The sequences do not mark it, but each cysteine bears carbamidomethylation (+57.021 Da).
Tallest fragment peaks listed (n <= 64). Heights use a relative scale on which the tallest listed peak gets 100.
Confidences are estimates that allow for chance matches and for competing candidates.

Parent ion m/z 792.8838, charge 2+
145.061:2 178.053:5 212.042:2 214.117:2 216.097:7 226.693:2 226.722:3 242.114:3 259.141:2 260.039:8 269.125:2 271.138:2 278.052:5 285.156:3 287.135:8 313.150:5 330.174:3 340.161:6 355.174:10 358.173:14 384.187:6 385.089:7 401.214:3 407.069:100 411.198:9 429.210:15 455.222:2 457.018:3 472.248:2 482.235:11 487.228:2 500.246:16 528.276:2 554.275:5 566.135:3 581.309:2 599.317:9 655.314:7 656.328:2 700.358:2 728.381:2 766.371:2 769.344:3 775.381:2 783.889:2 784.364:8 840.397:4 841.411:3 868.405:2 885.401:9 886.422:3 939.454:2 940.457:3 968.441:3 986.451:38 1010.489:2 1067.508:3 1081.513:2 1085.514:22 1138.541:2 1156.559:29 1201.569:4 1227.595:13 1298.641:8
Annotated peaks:
145.061	b2+
214.117	int. AAA
216.097	b3+
259.141	a4+
269.125	b4-H2O+
271.138	int. GAAA
285.156	int. AAAA
287.135	b4+
340.161	b5-H2O+
355.174	y3+
358.173	b5+
401.214	a6+
411.198	b6-H2O+
429.210	b6+
472.248	a7+
482.235	b7-H2O+
500.246	b7+
554.275	y5+
581.309	b8-H2O+
599.317	b8+
655.314	y6+
700.358	b9+
783.889	precursor-H2O++
784.364	y7+
885.401	y8+
968.441	y9-H2O+
986.451	y9+
1067.508	y10-H2O+
1085.514	y10+
1138.541	y11-H2O+
1156.559	y11+
1227.595	y12+
1298.641	y13+
Sequence: SGAAAAAVTTETAQHAQ
ID confidence: confident, 99%
Calculated mass: 1583.7540 Da
Error: -0.6 ppm
Explained intensity: 58%
Bond coverage: 12 of 16
Protein: Ferrochelatase, mitochondrial (FECH, P22830)
Position in protein: 38-54
Species: Homo sapiens
Cleavage: one end was not made by the enzyme
Order not shown by the fragments: S1-G2, A13-Q14, H15-Q17

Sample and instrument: Species of origin: Homo sapiens. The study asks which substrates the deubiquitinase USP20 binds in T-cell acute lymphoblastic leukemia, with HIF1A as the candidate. Experimental condition: material: cell lysate immunoprecipitate; genotype: USP20-Flag overexpression; treatment: anti-Flag (USP20-Flag) pull-down. Digest: trypsin. Instrument: Orbitrap Exploris 480. Processing: isotope clusters collapsed and converted to charge 1; other peaks left as measured.